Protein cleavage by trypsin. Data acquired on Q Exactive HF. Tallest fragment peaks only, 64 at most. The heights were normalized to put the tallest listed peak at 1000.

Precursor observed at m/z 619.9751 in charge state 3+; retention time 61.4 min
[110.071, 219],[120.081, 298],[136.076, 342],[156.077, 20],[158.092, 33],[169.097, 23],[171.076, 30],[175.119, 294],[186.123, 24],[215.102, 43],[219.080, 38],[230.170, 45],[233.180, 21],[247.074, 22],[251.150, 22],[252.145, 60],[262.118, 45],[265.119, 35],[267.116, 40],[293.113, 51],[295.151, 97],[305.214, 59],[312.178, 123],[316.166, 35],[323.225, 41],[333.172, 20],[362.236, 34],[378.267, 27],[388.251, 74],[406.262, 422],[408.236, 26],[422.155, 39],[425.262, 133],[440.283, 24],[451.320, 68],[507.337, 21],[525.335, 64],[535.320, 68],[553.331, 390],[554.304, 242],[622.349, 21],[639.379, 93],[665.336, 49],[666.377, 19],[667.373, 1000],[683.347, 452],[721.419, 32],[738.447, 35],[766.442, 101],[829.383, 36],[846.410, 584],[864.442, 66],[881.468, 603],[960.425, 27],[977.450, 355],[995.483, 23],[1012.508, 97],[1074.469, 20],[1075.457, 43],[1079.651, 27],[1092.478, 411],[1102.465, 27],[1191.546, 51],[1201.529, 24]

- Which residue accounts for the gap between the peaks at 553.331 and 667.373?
  Gap of 114.042 observed, consistent with residue mass 114.043 for asparagine (N).

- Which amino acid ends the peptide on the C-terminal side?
  That is arginine (R).

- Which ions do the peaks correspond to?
  y1	175.12
y2	312.18
y3	425.26
y4	554.30
y5	683.35
y6	846.41
y7	977.45
y8	1092.48
y9	1191.55
b1	406.26
b2	553.33
b3	667.37
b4	766.44
b5	881.47
b6	1012.51
y1-NH3	158.09
y2-NH3	295.15
y3-NH3	408.24
y5-H2O	665.34
y5-H2O²⁺	333.17
y6-NH3	829.38
y7-NH3	960.43
y8-H2O	1074.47
y8-NH3	1075.46
b2-H2O	535.32
b5-NH3	864.44
b6-NH3	995.48
a1	378.27
a2	525.34
a3	639.38
a4	738.45
int(VD)	215.10
int(DM-CO)	219.08
int(DM)	247.07
int(IH)	251.15
int(FN)	262.12
int(YE-CO)	265.12
int(YE)	293.11
int(YEE)	422.16
imm H	110.07
imm F	120.08
imm Y	136.08
cleaved tag	305.21

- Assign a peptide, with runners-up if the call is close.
  [+304.2071]-TFNVDMYEEIHR
How sure: very high
Alternative assignments: -

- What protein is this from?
  COP9 signalosome complex subunit 1 (Gps1, P97834), residues 69 to 80.

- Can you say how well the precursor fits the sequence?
  -0.9 ppm, based on a calculated m/z of 619.9757.